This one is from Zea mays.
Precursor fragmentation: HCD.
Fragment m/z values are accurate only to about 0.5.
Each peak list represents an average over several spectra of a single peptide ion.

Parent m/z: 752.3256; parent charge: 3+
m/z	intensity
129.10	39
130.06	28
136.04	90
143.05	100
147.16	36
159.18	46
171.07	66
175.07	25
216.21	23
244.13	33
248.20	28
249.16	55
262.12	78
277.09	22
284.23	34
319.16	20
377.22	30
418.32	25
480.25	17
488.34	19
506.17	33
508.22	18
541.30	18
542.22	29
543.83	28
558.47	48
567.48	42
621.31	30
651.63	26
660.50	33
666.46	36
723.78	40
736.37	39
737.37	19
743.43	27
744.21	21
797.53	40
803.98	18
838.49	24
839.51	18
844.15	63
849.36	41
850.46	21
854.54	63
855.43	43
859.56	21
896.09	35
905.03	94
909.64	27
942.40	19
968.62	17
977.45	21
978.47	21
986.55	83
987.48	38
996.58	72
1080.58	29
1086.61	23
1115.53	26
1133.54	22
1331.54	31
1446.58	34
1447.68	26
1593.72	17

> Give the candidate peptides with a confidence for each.
AVIYTNFDTDEHLDDEDDK
Posterior probability: 99%
Also possible: none in contention

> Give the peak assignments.
147.16 is y1; 262.12 is y2; 377.22 is y3; 506.17 is y4; 621.31 is y5; 736.37 is y6; 849.36 is y7; 1115.53 is y9; 558.47 is y9++; 1331.54 is y11; 666.46 is y11++; 1446.58 is y12; 723.78 is y12++; 1593.72 is y13; 797.53 is y13++; 854.54 is y14++; 905.03 is y15++; 171.07 is b2; 284.23 is b3; 129.10 is y1-H2O; 977.45 is y16-H2O++; 143.05 is a2; 986.55 is y16++ or y8; 136.04 is immonium Y; 737.37 is y6 13C; 850.46 is y7 13C; 1447.68 is y12 13C